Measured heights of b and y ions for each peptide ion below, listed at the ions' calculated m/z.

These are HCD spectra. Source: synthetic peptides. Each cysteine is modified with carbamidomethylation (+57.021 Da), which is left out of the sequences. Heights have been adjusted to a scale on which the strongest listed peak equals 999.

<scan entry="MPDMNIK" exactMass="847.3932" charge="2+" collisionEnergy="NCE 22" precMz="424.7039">
<peak_mz>147.113 229.101 344.127 359.184 374.240 505.280 620.307 717.360</peak_mz>
<height>20 20 10 789 10 50 170 999</height>
<annotation>"y_1" "b_2" "b_3" "y_6++" "y_3" "y_4" "y_5" "y_6"</annotation>
</scan>

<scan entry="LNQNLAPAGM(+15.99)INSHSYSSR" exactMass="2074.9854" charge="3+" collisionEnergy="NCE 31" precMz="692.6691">
<peak_mz>175.119 228.134 262.151 349.183 356.193 469.210 470.236 512.246 583.320 599.278 627.780 663.299 711.825 736.337 747.344 803.886 823.369 860.907 937.412 1050.496 1254.553 1325.590 1422.643</peak_mz>
<height>60 160 20 30 90 20 90 50 100 130 110 60 999 80 380 40 90 40 170 80 50 30 100</height>
<annotation>"y_1" "b_2" "y_2" "y_3" "b_3" "y_8++" "b_4" "y_4" "b_5" "y_5" "y_11++" "y_12++" "y_13++" "y_6" "y_14++" "y_15++" "y_7" "y_16++" "y_8" "y_9" "y_11" "y_12" "y_13"</annotation>
</scan>

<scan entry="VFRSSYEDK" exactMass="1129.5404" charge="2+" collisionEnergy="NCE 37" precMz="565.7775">
<peak_mz>147.113 247.144 262.140 289.158 391.182 403.245 435.211 490.277 516.243 554.246 577.309 728.310 740.373 869.415 884.411 984.442 1031.479</peak_mz>
<height>879 90 999 20 70 210 10 60 70 40 310 90 509 839 80 849 110</height>
<annotation>"y_1" "b_2" "y_2" "b_5++" "y_3" "b_3" "b_7++" "b_4" "y_8++" "y_4" "b_5" "y_6" "b_6" "b_7" "y_7" "b_8" "y_8"</annotation>
</scan>

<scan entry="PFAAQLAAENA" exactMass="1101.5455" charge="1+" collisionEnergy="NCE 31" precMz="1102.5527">
<peak_mz>204.098 245.128 316.166 333.140 387.203 515.261 628.345 699.382 770.420 899.462 1013.505</peak_mz>
<height>50 370 999 30 829 989 689 420 240 120 50</height>
<annotation>"y_2" "b_2" "b_3" "y_3" "b_4" "b_5" "b_6" "b_7" "b_8" "b_9" "b_10"</annotation>
</scan>

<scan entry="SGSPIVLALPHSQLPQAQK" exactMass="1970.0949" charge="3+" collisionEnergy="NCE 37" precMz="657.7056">
<peak_mz>145.061 147.113 232.093 275.171 329.146 346.208 442.230 474.267 518.780 541.298 567.307 571.320 623.849 654.382 659.367 684.404 715.909 749.425 765.444 812.462 813.454 821.986 899.495 1036.553 1133.606 1246.690 1317.727 1430.811</peak_mz>
<height>300 220 180 110 80 250 90 50 350 30 839 999 90 10 80 150 140 10 150 80 40 30 410 150 629 50 60 30</height>
<annotation>"b_2" "y_1" "b_3" "y_2" "b_4" "y_3" "b_5" "y_4" "y_9++" "b_6" "y_10++" "y_5" "y_11++" "b_7" "y_12++" "y_6" "y_13++" "b_15++" "y_14++" "y_7" "b_16++" "y_15++" "y_8" "y_9" "y_10" "y_11" "y_12" "y_13"</annotation>
</scan>

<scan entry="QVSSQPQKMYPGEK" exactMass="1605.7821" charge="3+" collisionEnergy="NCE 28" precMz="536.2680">
<peak_mz>147.113 228.134 426.718 430.230 530.257 539.273 593.293 603.303 646.819 690.335 724.333 739.869 852.428 1077.540</peak_mz>
<height>30 30 30 120 999 300 40 20 90 450 50 30 30 40</height>
<annotation>"y_1" "b_2" "y_7++" "y_4" "b_5" "y_9++" "y_5" "y_10++" "y_11++" "y_12++" "y_6" "y_13++" "y_7" "y_9"</annotation>
</scan>

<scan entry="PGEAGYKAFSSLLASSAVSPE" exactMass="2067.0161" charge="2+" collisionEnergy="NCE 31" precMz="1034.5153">
<peak_mz>148.060 155.081 245.113 284.124 332.145 355.161 548.259 575.246 604.801 661.343 696.862 703.341 740.378 774.378 912.462 921.446 1008.479 1147.584 1208.595 1294.652 1321.679 1392.716 1479.748 1637.817 1823.917</peak_mz>
<height>70 20 999 90 420 50 20 110 80 90 120 50 40 60 60 70 40 30 100 50 90 50 30 30 30</height>
<annotation>"y_1" "b_2" "y_2" "b_3" "y_3" "b_4" "b_11++" "b_6" "b_12++" "b_13++" "b_14++" "b_7" "b_15++" "b_8" "b_19++" "b_9" "b_10" "y_12" "b_12" "y_13" "b_13" "b_14" "b_15" "b_17" "b_19"</annotation>
</scan>

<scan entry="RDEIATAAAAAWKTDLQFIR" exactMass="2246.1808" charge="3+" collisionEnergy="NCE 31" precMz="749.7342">
<peak_mz>175.119 379.196 414.714 450.233 485.751 510.795 521.270 563.330 603.835 639.354 674.872 676.414 686.347 728.881 757.384 786.394 791.441 828.421 892.489 899.458 970.495 1020.584 1041.532 1206.663 1227.612 1277.700</peak_mz>
<height>333 133 533 599 266 266 67 67 200 133 133 333 67 67 200 133 266 266 999 266 266 466 599 266 266 133</height>
<annotation>"y_1" "b_7++" "b_8++" "b_9++" "b_10++" "y_8++" "b_11++" "y_4" "y_9++" "y_10++" "y_11++" "y_5" "b_6" "b_14++" "b_7" "b_15++" "y_6" "b_8" "y_7" "b_9" "b_10" "y_8" "b_11" "y_9" "b_12" "y_10"</annotation>
</scan>

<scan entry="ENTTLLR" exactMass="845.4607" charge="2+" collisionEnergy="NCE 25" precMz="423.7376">
<peak_mz>175.119 244.093 251.671 288.203 302.195 345.140 401.287 502.335 603.382 717.425</peak_mz>
<height>390 100 20 789 60 20 999 689 679 90</height>
<annotation>"y_1" "b_2" "y_4++" "y_2" "y_5++" "b_3" "y_3" "y_4" "y_5" "y_6"</annotation>
</scan>

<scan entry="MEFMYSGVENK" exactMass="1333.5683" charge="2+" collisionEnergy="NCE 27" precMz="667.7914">
<peak_mz>147.113 261.090 261.156 390.198 408.159 464.216 489.267 537.750 539.199 546.288 633.320 702.263 796.384 927.424 945.384 1074.492 1203.535</peak_mz>
<height>80 999 160 130 609 30 20 30 50 190 500 30 879 549 20 919 160</height>
<annotation>"y_1" "b_2" "y_2" "y_3" "b_3" "y_8++" "y_4" "y_9++" "b_4" "y_5" "y_6" "b_5" "y_7" "y_8" "b_8" "y_9" "y_10"</annotation>
</scan>